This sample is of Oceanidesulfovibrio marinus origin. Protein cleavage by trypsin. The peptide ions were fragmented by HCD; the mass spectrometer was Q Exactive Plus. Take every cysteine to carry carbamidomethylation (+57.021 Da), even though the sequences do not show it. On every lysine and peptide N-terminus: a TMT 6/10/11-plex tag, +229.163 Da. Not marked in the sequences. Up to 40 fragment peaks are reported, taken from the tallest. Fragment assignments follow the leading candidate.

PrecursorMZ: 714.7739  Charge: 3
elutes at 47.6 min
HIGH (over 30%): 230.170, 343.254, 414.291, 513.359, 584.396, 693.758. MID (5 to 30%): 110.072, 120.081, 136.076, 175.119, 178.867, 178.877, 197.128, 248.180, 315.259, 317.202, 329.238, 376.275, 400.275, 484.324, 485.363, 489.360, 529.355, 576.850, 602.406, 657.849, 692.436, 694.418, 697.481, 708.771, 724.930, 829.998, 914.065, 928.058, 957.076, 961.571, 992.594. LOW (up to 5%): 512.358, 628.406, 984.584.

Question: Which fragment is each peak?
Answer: F immonium 120.081; y1 175.119; intact tag 230.170; b1 317.202; y4 484.324; b3 529.355; y9++ 628.406; y10++ 692.436; parent-H2O+++ 708.771; b9++ 724.930; b11++ 829.998; b13++ 928.058

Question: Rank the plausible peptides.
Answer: SVLTEQGFKPIPVLR - 0.99